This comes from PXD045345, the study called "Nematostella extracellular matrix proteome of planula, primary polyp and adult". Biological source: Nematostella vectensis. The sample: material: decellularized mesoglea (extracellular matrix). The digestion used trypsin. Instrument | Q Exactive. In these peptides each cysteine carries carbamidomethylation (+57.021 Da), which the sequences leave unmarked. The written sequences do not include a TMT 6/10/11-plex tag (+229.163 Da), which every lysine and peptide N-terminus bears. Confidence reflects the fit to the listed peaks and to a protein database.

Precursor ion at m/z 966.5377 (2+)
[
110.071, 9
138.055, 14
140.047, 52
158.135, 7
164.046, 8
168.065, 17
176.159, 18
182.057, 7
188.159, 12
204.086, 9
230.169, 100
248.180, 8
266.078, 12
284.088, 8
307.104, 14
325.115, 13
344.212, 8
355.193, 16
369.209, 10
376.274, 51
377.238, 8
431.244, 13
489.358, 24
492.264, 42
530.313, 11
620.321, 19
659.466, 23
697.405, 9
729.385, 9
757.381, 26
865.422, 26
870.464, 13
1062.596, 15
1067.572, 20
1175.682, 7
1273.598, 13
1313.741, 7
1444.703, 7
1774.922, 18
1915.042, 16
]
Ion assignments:
- y1 +K, 376.274
- y2 +L, 489.358
- y4 +AV, 659.466
- y8, 1062.596
- y9 +L, 1175.682
- b1 +F, 377.238
- b2 +D, 492.264
- b3 +Q, 620.321
- b4 +H, 757.381
- b5 +L, 870.464
- b9, 1273.598
- a4, 729.385
- imm(H), 110.071
- whole tag, 230.169
Likeliest peptide: FDQHLSNSDAVLK
Chance of being right: 0.99
Could also be: nothing close
Molecular formula: C80[13C]8H140N20[15N]2O26
Error: +4.7 ppm
From protein: VWFA domain-containing protein (NEMVEDRAFT_v1g207953, A7S7E3)
Taxon: Nematostella vectensis
Precursor neutral mass: 1931.061 Da
Residues the ladder does not order: S6-D9, A10-V11